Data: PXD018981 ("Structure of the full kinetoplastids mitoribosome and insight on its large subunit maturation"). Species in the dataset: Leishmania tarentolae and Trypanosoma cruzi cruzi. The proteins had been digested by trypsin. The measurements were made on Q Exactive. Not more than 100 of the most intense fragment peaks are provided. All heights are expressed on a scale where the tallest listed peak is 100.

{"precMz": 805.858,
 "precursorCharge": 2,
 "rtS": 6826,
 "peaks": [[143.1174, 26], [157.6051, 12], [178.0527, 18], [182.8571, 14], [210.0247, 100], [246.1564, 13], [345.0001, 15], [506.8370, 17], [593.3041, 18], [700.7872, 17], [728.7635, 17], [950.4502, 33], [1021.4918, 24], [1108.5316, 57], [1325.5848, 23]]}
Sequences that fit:
- GLDGC[+57.0215]SADEIAEFAR (90%)
PTMs: carbamidomethylation on C5
Explained intensity: 48%
Cleavages seen: 6 of 14
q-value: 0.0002
Precursor neutral mass: 1609.701 Da
Assignments: {"y10": 1108.5316, "y8": 950.4502, "a2": 143.1174, "y9": 1021.4918, "y12": 1325.5848, "y5": 593.3041, "y2": 246.1564}